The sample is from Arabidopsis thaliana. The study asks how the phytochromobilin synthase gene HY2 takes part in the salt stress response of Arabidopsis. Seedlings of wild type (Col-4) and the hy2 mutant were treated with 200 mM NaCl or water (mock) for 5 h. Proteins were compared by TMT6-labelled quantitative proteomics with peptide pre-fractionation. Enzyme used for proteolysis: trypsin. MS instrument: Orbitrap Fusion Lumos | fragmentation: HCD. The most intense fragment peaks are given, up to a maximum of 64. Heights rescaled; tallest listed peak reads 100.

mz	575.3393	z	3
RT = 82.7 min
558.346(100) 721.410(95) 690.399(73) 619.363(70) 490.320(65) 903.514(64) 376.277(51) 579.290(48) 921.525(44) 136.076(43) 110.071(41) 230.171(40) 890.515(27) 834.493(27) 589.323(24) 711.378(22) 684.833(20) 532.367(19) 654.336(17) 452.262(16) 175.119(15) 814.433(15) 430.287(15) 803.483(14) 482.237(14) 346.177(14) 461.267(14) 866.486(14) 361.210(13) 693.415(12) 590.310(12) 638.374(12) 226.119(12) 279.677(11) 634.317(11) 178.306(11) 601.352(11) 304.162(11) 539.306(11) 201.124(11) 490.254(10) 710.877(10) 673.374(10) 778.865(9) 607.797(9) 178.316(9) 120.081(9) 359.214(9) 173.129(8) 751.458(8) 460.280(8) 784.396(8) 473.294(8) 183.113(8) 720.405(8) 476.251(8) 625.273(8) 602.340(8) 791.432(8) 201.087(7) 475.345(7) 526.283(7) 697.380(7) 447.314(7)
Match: [TMT6plex]-SLQYLSLAENK[TMT6plex]
Match confidence: very high
Other candidates: none in contention
PTMs: a TMT 6/10/11-plex tag on the N-terminus and a TMT 6/10/11-plex tag on K11
Theoretical neutral mass: 1722.9922 Da
Error: +2.3 ppm
Intensity explained: 60%
Measured neutral mass: 1722.996 Da
Residues whose order the peaks leave open: S1-L2
Interpreted peaks:
b3: 558.346
b4: 721.410
y4: 690.399
y3: 619.363
y2: 490.320
b6-H2O: 903.514
y1: 376.277
b6: 921.525
Imm-Y: 136.076
cleaved tag: 230.171
y6: 890.515
b5: 834.493
b2: 430.287
y5: 803.483
a4: 693.415
y3-H2O: 601.352
LS internal: 201.124
y4-NH3: 673.374
LS-CO internal: 173.129
y2-NH3: 473.294
LS-H2O internal: 183.113
y3-NH3: 602.340
AE internal: 201.087
Probable co-eluting peptide: [TMT6plex]-MVEPQHLDQLLHPQFHDPSGYR/5 at m/z 575.49, with y1 175.119, b2 460.280, y4 482.237, y5 579.290, b3 589.323, b5 814.433